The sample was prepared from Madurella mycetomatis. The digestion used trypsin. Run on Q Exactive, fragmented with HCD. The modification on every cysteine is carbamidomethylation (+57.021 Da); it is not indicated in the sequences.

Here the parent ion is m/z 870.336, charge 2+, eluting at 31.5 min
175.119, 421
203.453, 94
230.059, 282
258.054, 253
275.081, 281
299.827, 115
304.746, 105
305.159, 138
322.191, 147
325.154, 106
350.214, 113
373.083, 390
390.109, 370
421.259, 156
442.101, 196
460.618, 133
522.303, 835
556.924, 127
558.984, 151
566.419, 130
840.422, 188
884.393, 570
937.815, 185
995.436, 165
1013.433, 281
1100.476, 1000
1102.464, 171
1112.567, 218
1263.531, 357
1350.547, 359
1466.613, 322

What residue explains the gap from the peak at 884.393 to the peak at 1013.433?
A gap of 129.040 fits glutamate (E), residue mass 129.043.

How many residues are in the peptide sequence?
Its length is 14 residues.

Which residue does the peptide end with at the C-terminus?
Residue: arginine (R).

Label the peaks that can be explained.
y1 at 175.119; y2 at 322.191; y3 at 421.259; y4 at 522.303; y7 at 884.393; y8 at 1013.433; y9 at 1100.476; y10 at 1263.531; y11 at 1350.547; b2 at 275.081; b3 at 390.109; y2-17 at 305.159; y8-18 at 995.436; b2-17 at 258.054; b3-17 at 373.083

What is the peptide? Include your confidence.
CNDSYSESCDTVFR [99%]

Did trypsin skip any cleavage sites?
No site was missed.